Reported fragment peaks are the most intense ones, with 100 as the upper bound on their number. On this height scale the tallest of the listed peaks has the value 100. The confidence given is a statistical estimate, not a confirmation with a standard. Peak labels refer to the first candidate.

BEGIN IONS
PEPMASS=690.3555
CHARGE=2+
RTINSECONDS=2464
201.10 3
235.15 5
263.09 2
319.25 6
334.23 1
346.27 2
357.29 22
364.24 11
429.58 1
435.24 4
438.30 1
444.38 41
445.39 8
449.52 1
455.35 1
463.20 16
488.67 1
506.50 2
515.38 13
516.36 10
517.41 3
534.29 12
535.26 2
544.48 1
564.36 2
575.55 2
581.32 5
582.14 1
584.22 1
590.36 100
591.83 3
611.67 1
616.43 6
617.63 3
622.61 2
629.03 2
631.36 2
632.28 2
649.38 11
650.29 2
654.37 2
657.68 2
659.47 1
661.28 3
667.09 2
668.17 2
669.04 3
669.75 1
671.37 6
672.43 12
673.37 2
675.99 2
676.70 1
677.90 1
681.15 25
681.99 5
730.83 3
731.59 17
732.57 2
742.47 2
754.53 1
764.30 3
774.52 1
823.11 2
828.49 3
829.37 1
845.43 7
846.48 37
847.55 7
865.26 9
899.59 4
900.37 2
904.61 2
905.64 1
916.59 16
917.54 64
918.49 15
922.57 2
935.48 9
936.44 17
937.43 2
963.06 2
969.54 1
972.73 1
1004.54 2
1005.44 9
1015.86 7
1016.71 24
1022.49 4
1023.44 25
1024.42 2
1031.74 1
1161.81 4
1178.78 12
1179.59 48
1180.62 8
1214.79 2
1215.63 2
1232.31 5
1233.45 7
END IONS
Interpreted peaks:
ion	m/z
y11²⁺	590.36
y9	917.54
y11	1179.59
y4	444.38
y8	846.48
b10	1023.44
y10	1016.71
y3	357.29
b9	936.44
y7	731.59
b4	463.20
y5	515.38
b5	534.29
b6	649.38
b3	364.24
b10-H2O	1005.44
y11+i	1180.62
y6	616.43
a4	435.24
y9-H2O	899.59
b2	201.10
y8-H2O	828.49
b7	764.30
b5+i	535.26
b12-H2O	1215.63
b6+i	650.29
y7+i	732.57
b9+i	937.43
b10+i	1024.42
y8-H2O+i	829.37
Call: TVYVADN[+0.9840]TASPLK (0.99)
Mods: deamidation on N7; Monoisotopic mass: 1378.6980 Da; Error: -1.1 ppm; Intensity explained: 65%; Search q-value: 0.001

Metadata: The sample is from Bacteroides thetaiotaomicron. Conditions of this sample: strain: 3731. The peptides come from proteins digested with trypsin. How were the spectra acquired? On LTQ Orbitrap Classic, using CID. MS2 resolution: low (0.5 m/z tolerance).